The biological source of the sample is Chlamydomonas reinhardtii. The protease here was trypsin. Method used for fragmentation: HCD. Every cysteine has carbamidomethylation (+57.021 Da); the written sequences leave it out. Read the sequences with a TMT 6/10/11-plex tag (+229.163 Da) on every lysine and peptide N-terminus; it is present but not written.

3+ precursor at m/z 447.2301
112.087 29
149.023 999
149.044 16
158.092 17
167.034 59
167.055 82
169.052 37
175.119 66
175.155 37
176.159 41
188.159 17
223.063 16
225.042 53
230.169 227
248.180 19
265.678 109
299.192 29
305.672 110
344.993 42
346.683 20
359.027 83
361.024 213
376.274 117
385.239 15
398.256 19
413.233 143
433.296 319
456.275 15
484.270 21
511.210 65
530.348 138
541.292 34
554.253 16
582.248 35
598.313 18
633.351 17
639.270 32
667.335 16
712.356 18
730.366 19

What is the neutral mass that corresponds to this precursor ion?
(m/z − 1.00728) × 3 = 1338.668 Da.

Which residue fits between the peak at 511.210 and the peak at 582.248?
Difference 71.038, in line with alanine (A) (residue mass 71.037).

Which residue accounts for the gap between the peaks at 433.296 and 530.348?
With a residue mass of 97.053, proline (P) matches the gap of 97.052.

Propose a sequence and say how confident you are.
S(+79.97)NAGGNPGK 99%

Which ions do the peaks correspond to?
230.169 intact tag
265.678 y(3)^2+
376.274 y(1)
413.233 b(2)-H3PO4
433.296 y(2)
484.270 b(3)-H3PO4
511.210 b(2)
530.348 y(3)
541.292 b(4)-H3PO4
554.253 a(3)
582.248 b(3)
598.313 b(5)-H3PO4
639.270 b(4)
712.356 b(6)-H3PO4

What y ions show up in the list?
y1, y2 and y3.

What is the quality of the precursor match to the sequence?
Using the theoretical m/z of 447.2306, one obtains an error of -1.0 ppm.

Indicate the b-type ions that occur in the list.
b2, b3 and b4.